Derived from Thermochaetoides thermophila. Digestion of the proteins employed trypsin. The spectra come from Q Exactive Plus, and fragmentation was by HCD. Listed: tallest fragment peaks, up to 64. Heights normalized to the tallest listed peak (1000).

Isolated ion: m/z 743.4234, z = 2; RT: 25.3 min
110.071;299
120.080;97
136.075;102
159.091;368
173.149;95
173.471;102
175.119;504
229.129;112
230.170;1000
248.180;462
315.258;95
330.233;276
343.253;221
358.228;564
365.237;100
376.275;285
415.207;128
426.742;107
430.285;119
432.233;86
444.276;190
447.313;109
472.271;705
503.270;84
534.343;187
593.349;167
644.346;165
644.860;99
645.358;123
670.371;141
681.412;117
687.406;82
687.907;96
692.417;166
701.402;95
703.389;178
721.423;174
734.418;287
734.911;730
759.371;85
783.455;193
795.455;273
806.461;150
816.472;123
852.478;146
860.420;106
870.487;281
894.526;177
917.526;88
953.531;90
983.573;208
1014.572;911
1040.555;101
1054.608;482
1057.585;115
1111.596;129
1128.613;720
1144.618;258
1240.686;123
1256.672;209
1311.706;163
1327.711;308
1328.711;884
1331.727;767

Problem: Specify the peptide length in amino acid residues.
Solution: It has 11 residues.

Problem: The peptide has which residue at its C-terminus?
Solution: Arginine, symbol R.

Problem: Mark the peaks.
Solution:
- 175.119: y1 +R
- 432.233: y3 +WA
- 503.270: y4 +A
- 703.389: y6 +SL
- 816.472: y7 +L
- 917.526: y8 +T
- 1014.572: y9 +P
- 1128.613: y10 +N
- 358.228: b1 +[TMT6plex]-Q
- 472.271: b2 +N
- 670.371: b4 +PT
- 783.455: b5 +L
- 870.487: b6 +S
- 983.573: b7 +L
- 1054.608: b8 +A
- 1240.686: b9 +W
- 229.129: y2-NH3
- 415.207: y3-NH3
- 1111.596: y10-NH3
- 852.478: b6-H2O
- 330.233: a1
- 444.276: a2
- 734.418: precursor-H2O²⁺
- 734.911: precursor-NH3²⁺
- 159.091: imm(W)
- 230.170: tag ion

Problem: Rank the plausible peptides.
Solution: [TMT6plex]-QNPTLSLAWAR [99%]
Probably co-isolated: [TMT6plex]-LSYVNFSAK[TMT6plex]/2 at m/z 743.93, with y1 376.275, b2 430.285, y2 447.313, y3 534.343, b3 593.349, y4 681.412, b4 692.417, y5 795.455, b5 806.461, y6 894.526, b6 953.531, b7 1040.555, y7 1057.585, y8 1144.618